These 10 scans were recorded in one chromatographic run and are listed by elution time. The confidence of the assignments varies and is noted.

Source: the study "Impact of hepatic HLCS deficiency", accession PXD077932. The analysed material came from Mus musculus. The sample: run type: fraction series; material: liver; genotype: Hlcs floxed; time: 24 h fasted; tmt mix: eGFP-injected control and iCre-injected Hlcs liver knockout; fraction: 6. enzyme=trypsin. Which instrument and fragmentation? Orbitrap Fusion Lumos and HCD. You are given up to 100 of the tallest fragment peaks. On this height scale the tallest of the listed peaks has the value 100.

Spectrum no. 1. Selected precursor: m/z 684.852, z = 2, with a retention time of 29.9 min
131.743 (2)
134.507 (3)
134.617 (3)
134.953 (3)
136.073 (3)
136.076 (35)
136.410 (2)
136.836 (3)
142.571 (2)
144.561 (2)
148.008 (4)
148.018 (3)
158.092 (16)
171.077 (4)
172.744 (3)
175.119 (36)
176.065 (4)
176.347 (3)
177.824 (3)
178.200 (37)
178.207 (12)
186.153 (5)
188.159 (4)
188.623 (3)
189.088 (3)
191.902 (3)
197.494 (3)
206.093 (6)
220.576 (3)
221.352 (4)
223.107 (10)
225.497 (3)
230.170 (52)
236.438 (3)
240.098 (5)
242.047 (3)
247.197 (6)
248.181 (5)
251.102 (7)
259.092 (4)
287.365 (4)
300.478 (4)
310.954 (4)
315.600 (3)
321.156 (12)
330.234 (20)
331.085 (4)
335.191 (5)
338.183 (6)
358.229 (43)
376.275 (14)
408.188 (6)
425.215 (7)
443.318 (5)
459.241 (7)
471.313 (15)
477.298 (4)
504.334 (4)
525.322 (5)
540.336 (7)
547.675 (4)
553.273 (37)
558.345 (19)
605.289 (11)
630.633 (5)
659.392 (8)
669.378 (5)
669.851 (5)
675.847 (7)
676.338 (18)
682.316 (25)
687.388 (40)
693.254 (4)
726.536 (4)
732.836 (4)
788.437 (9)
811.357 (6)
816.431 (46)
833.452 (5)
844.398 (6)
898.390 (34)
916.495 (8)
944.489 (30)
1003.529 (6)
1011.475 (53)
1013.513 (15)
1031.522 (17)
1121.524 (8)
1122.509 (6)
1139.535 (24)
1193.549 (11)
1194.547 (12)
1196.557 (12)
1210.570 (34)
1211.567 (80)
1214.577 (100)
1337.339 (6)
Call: (+229.16)-QLSEEQSYR (0.99)
Source protein: Ral guanine nucleotide dissociation stimulator-like 3 (Rgl3, Q3UYI5)
Residues: 487-495
Neutral mass: 1367.689 Da
Order not shown by the fragments: none
Fragment annotation: 1011.475 y8, 230.170 tag ion, 816.431 b5, 358.229 b1, 687.388 b4, 553.273 y4, 175.119 y1, 136.076 immonium Y, 898.390 y7, 944.489 b6, 682.316 y5, 330.234 a1, 558.345 b3, 676.338 precursor-NH3^2+, 1031.522 b7, 158.092 y1-NH3, 1013.513 b7-H2O, 471.313 b2, 321.156 y2-NH3, 223.107 int. SY-CO, 788.437 a5, 916.495 a6, 659.392 a4, 425.215 y3, 251.102 int. SY, 675.847 precursor-H2O^2+, 540.336 b3-H2O, 338.183 y2, 408.188 y3-NH3, 1003.529 a7, 811.357 y6, 443.318 a2, 669.378 b4-H2O, 259.092 int. EE

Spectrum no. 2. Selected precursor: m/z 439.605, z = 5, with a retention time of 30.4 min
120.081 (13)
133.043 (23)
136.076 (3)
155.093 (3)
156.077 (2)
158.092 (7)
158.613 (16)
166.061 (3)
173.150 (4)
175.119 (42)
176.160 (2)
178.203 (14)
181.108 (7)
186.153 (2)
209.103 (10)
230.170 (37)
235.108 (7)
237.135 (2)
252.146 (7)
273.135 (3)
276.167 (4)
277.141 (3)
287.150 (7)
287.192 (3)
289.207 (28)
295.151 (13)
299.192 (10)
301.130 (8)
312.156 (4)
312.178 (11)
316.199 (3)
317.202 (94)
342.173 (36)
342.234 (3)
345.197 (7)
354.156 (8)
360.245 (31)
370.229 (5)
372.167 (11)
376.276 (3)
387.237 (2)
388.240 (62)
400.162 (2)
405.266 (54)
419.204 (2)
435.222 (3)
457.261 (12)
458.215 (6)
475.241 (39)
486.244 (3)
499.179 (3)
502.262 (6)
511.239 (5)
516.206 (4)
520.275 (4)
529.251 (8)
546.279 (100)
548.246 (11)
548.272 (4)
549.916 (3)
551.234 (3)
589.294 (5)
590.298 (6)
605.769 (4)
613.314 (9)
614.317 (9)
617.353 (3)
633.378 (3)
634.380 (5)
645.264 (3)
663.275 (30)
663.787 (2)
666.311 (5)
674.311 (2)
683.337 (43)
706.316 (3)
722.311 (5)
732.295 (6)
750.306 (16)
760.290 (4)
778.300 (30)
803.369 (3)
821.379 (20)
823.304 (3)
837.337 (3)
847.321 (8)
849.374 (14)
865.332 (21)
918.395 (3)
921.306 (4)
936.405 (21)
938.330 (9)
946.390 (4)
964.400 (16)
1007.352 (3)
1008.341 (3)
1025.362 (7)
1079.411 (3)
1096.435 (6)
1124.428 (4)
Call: (+229.16)-SAC(+57.02)DFREDDSVHAYHR (0.99)
Source protein: Endonuclease G, mitochondrial (Endog, O08600)
Residues: 108-123
Neutral mass: 2192.989 Da
Order not shown by the fragments: F5-D8, S10-V11
Fragment annotation: 546.279 y4, 317.202 b1, 388.240 b2, 683.337 y5, 175.119 y1, 475.241 y3, 230.170 tag ion, 342.173 y5^2+, 360.245 a2, 289.207 a1, 133.043 immonium C(cam), 120.081 immonium F, 295.151 y2-NH3, 312.178 y2, 372.167 int. HAY, 548.246 int. DFRE, 209.103 int. HA, 529.251 y4-NH3, 301.130 int. YH, 158.092 y1-NH3, 181.108 int. HA-CO, 235.108 int. AY, 458.215 y3-NH3, 666.311 y5-NH3, 370.229 b2-H2O, 511.239 y12^3+, 516.206 int. REDD, 548.272 b3, 520.275 a3, 605.769 b8^2+, 273.135 int. YH-CO, 435.222 y7^2+, 136.076 immonium Y, 237.135 int. VH, 419.204 int. DFR

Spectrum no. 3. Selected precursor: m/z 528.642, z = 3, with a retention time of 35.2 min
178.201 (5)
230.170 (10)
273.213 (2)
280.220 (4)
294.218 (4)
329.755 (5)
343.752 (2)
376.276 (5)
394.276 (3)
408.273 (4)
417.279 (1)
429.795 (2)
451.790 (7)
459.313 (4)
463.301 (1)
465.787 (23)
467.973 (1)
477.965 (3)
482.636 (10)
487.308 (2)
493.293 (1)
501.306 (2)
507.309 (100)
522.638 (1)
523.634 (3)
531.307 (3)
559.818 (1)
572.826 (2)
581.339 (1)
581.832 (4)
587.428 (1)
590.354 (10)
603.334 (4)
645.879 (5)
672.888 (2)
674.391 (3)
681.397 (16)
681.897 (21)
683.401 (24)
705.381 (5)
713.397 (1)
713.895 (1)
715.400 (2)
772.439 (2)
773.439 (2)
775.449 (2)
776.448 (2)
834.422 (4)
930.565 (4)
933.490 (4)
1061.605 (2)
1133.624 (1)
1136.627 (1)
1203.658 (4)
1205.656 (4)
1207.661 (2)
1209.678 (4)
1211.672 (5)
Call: (+229.16)-K(+229.16)VEDMM(+15.99)K(+229.16) (0.70); else (+229.16)-K(+229.16)VEDM(+15.99)MK(+229.16) (0.20)
Source protein: Elongation factor 2 (Eef2, P58252)
Residues: 252-258
Neutral mass: 1582.904 Da
Fragment annotation (first sequence): 507.309 precursor-CH4SO^3+, 465.787 b4^2+, 230.170 tag ion, 590.354 y3-CH4SO, 376.276 y1, 705.381 y4-CH4SO, 408.273 b3^2+, 459.313 y2-CH4SO, 933.490 y6-CH4SO, 930.565 b4, 834.422 y5-CH4SO, 294.218 b1^2+, 531.307 b5^2+, 343.752 b2^2+, 1061.605 b5, 587.428 b1, 522.638 precursor-H2O^3+

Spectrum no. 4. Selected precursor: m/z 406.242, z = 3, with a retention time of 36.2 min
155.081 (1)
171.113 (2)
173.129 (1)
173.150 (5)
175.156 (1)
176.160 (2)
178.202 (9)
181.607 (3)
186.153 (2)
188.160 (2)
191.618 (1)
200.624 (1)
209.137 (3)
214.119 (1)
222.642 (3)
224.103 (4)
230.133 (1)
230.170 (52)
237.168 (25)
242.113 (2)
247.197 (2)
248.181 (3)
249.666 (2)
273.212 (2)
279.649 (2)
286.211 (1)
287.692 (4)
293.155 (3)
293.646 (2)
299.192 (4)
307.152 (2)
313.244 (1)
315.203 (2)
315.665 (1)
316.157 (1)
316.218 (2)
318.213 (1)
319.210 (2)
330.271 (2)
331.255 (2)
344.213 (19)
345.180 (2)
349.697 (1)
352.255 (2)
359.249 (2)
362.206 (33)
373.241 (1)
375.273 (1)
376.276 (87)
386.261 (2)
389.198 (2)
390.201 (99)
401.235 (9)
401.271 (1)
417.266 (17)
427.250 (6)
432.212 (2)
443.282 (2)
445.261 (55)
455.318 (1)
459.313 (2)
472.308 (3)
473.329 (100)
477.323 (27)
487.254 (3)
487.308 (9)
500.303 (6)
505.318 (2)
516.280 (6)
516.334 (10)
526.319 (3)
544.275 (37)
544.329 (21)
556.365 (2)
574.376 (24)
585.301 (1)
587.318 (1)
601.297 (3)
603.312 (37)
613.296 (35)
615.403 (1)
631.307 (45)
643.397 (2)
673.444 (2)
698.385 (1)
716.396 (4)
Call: (+229.16)-C(+57.02)PGSLPK(+229.16) (0.99)
Source protein: Homogentisate 1,2-dioxygenase (Hgd, O09173)
Residues: 21-27
Neutral mass: 1215.704 Da
Order not shown by the fragments: none
Fragment annotation: 473.329 y2, 390.201 b1, 376.276 y1, 230.170 tag ion, 631.307 b4, 544.275 b3, 603.312 a4, 613.296 b4-H2O, 362.206 a1, 237.168 y2^2+, 516.280 a3, 224.103 int. PGS-H2O, 487.254 b2, 359.249 y1-NH3, 242.113 int. PGS, 673.444 y4, 455.318 y2-H2O, 155.081 int. PG

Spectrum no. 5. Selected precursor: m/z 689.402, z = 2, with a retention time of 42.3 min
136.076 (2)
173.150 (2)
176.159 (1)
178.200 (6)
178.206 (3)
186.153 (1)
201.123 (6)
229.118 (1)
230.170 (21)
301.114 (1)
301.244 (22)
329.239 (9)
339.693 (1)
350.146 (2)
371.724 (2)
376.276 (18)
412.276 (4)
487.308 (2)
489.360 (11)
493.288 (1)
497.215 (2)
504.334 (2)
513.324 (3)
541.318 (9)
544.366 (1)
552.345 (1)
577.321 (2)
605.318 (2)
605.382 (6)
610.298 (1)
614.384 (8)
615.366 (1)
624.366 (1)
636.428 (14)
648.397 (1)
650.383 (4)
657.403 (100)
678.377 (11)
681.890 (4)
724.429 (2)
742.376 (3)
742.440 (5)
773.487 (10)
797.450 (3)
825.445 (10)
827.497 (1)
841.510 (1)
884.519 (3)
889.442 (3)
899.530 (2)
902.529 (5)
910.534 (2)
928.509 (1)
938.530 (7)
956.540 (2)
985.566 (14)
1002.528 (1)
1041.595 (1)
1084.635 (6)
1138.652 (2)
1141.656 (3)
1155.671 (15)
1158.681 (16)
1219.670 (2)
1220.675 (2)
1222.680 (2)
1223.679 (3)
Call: (+229.16)-VM(+15.99)EHFIK(+229.16) (0.99)
Source protein: Endoplasmic reticulum chaperone BiP (Hspa5, P20029)
Residues: 263-269
Neutral mass: 1376.789 Da
Order not shown by the fragments: none
Fragment annotation: 657.403 precursor-CH4SO^2+, 301.244 a1, 230.170 tag ion, 376.276 y1, 985.566 y6-CH4SO, 636.428 y3, 489.360 y2, 678.377 b4-CH4SO, 773.487 y4, 825.445 b5-CH4SO, 329.239 b1, 541.318 b3-CH4SO, 938.530 b6-CH4SO, 902.529 y5, 412.276 b2-CH4SO, 884.519 y5-H2O, 889.442 b5, 742.376 b4, 605.318 b3, 577.321 a3, 1002.528 b6

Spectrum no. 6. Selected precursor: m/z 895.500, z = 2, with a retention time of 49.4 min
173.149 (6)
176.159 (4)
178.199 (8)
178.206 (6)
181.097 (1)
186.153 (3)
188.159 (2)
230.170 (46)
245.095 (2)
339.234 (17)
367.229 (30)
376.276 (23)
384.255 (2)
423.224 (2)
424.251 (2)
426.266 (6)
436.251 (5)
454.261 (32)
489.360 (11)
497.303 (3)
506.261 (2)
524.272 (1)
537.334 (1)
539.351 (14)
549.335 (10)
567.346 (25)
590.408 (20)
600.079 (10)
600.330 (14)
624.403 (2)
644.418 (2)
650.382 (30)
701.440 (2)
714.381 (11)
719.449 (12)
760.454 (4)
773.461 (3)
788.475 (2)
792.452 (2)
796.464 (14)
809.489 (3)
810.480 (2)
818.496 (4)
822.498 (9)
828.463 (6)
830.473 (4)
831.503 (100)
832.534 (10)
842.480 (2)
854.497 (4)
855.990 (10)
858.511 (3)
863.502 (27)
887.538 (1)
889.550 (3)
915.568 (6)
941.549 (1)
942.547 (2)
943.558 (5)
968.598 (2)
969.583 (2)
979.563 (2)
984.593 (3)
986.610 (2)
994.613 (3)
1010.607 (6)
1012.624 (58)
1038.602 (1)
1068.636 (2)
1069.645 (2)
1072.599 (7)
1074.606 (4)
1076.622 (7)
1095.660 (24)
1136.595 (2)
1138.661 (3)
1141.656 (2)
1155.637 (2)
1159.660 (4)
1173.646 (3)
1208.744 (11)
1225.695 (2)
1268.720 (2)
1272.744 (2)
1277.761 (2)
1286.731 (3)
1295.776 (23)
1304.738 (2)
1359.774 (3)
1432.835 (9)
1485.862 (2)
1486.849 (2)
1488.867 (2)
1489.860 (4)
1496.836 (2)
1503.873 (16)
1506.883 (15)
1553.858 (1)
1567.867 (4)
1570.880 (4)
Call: (+229.16)-HSLM(+15.99)PM(+15.99)LETLK(+229.16) (0.99)
Source protein: Apolipoprotein A-I (Apoa1, Q00623)
Residues: 237-247
Neutral mass: 1788.985 Da
Order not shown by the fragments: none
Fragment annotation: 1012.624 y7-CH4SO, 230.170 tag ion, 454.261 b2, 367.229 b1, 650.382 b4-CH4SO, 863.502 precursor-CH4SO^2+, 567.346 b3, 376.276 y1, 590.408 y3, 339.234 a1, 539.351 a3, 719.449 y4, 489.360 y2, 714.381 b4, 832.534 y5, 549.335 b3-H2O, 1076.622 y7, 426.266 a2, 915.568 y6-CH4SO, 436.251 b2-H2O, 1159.660 y8-CH4SO, 1359.774 y10-CH4SO, 1272.744 y9-CH4SO, 979.563 y6, 701.440 y4-H2O, 1136.595 b8-CH4SO

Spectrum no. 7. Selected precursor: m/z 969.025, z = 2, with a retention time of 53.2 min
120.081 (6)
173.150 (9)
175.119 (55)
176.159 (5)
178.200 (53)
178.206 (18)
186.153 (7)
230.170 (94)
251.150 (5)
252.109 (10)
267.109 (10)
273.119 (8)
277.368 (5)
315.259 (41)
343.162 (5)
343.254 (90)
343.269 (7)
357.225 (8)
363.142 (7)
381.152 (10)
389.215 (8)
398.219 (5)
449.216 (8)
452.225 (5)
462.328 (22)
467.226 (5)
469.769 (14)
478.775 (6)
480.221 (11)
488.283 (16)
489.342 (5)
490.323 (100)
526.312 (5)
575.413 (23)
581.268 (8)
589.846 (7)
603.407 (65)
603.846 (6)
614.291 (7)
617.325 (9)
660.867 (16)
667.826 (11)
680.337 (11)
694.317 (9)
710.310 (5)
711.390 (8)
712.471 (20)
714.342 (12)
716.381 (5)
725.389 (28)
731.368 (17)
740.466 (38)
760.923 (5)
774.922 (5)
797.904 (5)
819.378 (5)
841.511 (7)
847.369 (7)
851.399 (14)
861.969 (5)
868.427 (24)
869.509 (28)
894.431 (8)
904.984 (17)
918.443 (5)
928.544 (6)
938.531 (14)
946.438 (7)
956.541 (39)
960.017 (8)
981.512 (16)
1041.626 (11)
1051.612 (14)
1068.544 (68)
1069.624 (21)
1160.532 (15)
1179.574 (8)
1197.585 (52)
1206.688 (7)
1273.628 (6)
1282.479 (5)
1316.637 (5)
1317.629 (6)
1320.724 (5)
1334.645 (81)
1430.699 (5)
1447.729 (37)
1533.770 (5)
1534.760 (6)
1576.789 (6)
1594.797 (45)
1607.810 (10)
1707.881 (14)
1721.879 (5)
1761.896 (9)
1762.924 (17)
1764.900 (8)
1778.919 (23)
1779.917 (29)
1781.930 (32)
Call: (+229.16)-LFLHESIHNEVVDR (0.99)
Source protein: Alpha-aminoadipic semialdehyde dehydrogenase (Aldh7a1, Q9DBF1)
Residues: 336-349
Neutral mass: 1936.035 Da
Order not shown by the fragments: V12-D13
Fragment annotation: 490.323 b2, 230.170 tag ion, 343.254 b1, 1334.645 y11, 1068.544 y9, 603.407 b3, 175.119 y1, 1197.585 y10, 1594.797 y13, 315.259 a1, 956.541 b6, 740.466 b4, 1447.729 y12, 869.509 b5, 725.389 b10^2+, 868.427 y7, 575.413 a3, 462.328 a2, 1069.624 b7, 712.471 a4, 731.368 y6, 1762.924 b13, 981.512 y8, 488.283 y4, 660.867 b9^2+, 1051.612 b7-H2O, 938.531 b6-H2O, 851.399 y7-NH3, 714.342 y6-NH3, 480.221 int. HNEV, 1041.626 a7, 667.826 y11^2+, 252.109 int. HN, 381.152 int. HNE, 267.109 int. HE, 617.325 y5, 1179.574 y10-H2O, 389.215 y3, 273.119 y2-NH3, 960.017 precursor-H2O^2+, 841.511 a5, 363.142 int. HNE-H2O, 1206.688 b8, 603.846 b8^2+, 928.544 a6, 1317.629 y11-NH3, 1576.789 y13-H2O, 120.081 immonium F, 1320.724 b9, 526.312 b7-H2O^2+, 1316.637 y11-H2O, 398.219 int. FLH, 452.225 int. SIHN, 251.150 int. LH, 467.226 int. LHES, 343.162 int. NEV, 1430.699 y12-NH3, 774.922 b11^2+, 716.381 b10-H2O^2+, 797.904 y13^2+

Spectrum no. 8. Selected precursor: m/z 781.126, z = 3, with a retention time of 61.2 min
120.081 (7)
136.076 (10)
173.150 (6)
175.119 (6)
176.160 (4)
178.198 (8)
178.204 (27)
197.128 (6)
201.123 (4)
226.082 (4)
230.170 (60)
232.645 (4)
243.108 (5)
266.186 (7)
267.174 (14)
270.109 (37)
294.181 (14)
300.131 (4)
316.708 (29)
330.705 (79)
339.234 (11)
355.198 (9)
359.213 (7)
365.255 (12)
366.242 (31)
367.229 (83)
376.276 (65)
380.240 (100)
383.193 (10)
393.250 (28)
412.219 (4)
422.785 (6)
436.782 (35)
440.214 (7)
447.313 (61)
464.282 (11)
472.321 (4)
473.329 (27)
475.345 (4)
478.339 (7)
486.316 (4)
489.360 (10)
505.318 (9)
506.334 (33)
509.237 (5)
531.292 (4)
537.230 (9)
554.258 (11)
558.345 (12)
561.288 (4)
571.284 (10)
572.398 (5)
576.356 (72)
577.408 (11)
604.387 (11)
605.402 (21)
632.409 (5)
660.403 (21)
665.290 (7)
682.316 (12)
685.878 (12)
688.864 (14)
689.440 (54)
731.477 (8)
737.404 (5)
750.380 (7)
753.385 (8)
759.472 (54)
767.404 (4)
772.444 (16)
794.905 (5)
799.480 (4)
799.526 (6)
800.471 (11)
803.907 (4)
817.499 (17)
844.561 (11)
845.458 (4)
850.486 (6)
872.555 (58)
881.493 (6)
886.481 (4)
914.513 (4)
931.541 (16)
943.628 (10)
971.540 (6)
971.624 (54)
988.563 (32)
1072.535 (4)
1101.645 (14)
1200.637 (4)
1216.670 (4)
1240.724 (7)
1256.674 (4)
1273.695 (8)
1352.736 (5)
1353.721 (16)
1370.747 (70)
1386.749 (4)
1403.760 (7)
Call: (+229.16)-HPPVVLVPGDLGNQLEAK(+229.16) (0.99)
Source protein: Lysosomal phospholipase A and acyltransferase (Pla2g15, Q8VEB4)
Residues: 37-54
Neutral mass: 2340.356 Da
Order not shown by the fragments: P3-V4
Fragment annotation: 380.240 b5^2+, 367.229 b1, 330.705 b4^2+, 576.356 y3, 1370.747 y11, 376.276 y1, 447.313 y2, 230.170 tag ion, 872.555 b6, 689.440 y4, 759.472 b5, 971.624 b7, 270.109 int. PGD, 436.782 b6^2+, 506.334 int. PPVVL, 988.563 y7, 393.250 int. PPVV, 660.403 b4, 605.402 int. PPVVLV, 817.499 y5, 1353.721 y11-NH3, 931.541 y6, 1101.645 y8, 294.181 int. PPV, 685.878 y11^2+, 558.345 y3-H2O, 339.234 a1, 464.282 b2, 844.561 a6, 800.471 y5-NH3, 554.258 int. PGDLGN, 383.193 int. PGDL, 943.628 a7, 1273.695 y10, 731.477 a5, 1240.724 b10, 440.214 int. PGDLG, 971.540 y7-NH3, 197.128 int. PV, 243.108 int. NQ, 1352.736 y11-H2O, 632.409 a4, 1216.670 y9, 799.480 y5-H2O, 486.316 b7^2+, 914.513 y6-NH3, 300.131 int. GNQ, 1256.674 y10-NH3, 232.645 b2^2+

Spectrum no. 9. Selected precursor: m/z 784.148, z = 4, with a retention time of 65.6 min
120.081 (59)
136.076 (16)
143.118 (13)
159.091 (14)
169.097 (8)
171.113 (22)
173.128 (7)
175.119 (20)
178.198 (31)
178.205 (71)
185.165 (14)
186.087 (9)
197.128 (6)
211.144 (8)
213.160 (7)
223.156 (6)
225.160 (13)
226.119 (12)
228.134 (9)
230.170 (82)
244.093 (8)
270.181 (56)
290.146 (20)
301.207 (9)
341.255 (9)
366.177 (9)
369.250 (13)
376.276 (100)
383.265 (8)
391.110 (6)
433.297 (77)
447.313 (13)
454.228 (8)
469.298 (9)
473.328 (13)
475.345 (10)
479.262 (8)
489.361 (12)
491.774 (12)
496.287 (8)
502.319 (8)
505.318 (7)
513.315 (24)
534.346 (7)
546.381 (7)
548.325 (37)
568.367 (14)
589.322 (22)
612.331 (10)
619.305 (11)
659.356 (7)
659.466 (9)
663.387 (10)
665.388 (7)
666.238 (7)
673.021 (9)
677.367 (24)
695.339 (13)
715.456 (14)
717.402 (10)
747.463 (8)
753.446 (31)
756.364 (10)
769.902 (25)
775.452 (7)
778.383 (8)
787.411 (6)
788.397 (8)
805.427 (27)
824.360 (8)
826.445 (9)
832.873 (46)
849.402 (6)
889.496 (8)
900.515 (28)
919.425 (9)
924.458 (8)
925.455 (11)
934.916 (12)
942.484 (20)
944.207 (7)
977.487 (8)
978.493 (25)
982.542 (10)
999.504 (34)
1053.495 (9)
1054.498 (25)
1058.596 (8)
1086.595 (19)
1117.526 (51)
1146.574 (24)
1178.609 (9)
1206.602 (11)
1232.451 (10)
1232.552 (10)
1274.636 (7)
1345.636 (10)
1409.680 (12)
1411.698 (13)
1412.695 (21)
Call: (+229.16)-APAVGQFWHVTDLHLDPTYHITDDR (0.99)
Source protein: Cyclic GMP-AMP phosphodiesterase SMPDL3A (Smpdl3a, P70158)
Residues: 31-55
Neutral mass: 3132.563 Da
Order not shown by the fragments: P2-A3, G5-Q6, V10-D12, P17-T18, I21-D23
Fragment annotation: 230.170 tag ion, 120.081 immonium F, 1117.526 y9, 753.446 b6, 900.515 b7, 769.902 b12^2+, 175.119 y1, 290.146 y2, 1086.595 b8, 136.076 immonium Y, 159.091 immonium W, 568.367 b4, 619.305 y5, 756.364 y6, 1232.552 y10, 1345.636 y11, 612.331 b9^2+, 469.298 b3, 366.177 int. DLH, 673.021 b16^3+, 919.425 y7, 301.207 b1, 228.134 int. AVG, 826.445 b13^2+, 479.262 int. DLHL, 1058.596 a8

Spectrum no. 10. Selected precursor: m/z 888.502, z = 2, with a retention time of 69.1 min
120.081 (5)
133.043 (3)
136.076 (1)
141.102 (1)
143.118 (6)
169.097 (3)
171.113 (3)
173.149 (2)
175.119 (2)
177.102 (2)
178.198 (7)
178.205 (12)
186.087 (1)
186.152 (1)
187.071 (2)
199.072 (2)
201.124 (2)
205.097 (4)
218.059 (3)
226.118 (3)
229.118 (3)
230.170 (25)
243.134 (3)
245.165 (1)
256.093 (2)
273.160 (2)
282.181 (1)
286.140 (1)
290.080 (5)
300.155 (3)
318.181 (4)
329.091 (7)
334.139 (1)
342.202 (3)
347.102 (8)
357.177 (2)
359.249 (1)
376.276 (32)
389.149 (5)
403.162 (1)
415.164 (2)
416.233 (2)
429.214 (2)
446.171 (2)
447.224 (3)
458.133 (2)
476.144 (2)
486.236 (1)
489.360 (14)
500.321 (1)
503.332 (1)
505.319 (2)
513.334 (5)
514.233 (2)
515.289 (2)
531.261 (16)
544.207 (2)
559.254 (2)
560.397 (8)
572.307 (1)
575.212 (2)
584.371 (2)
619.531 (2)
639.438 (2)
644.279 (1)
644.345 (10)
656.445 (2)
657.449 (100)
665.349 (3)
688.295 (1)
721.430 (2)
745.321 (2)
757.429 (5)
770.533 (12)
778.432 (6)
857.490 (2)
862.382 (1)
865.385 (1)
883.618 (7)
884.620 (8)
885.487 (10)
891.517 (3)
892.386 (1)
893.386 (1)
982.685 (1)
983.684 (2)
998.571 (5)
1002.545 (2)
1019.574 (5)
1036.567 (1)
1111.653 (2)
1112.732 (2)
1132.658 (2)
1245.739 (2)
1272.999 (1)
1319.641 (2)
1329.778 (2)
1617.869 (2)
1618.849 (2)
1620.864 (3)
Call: (+229.16)-GEDLIQILC(+57.02)EK(+229.16) (0.99)
Source protein: Hematopoietic progenitor cell antigen CD34 (Cd34, Q64314)
Residues: 204-214
Neutral mass: 1774.989 Da
Order not shown by the fragments: G1-E2
Fragment annotation: 376.276 y1, 230.170 tag ion, 531.261 b3, 644.345 b4, 885.487 b6, 778.432 y4, 757.429 b5, 998.571 b7, 1019.574 y6, 891.517 y5, 665.349 y3, 342.202 int. DLI, 133.043 immonium C(cam), 857.490 a6, 1245.739 y8, 505.319 y2, 1111.653 b8, 1002.545 y6-NH3, 416.233 b2, 1132.658 y7, 359.249 y1-NH3, 403.162 int. LC(+57.02)E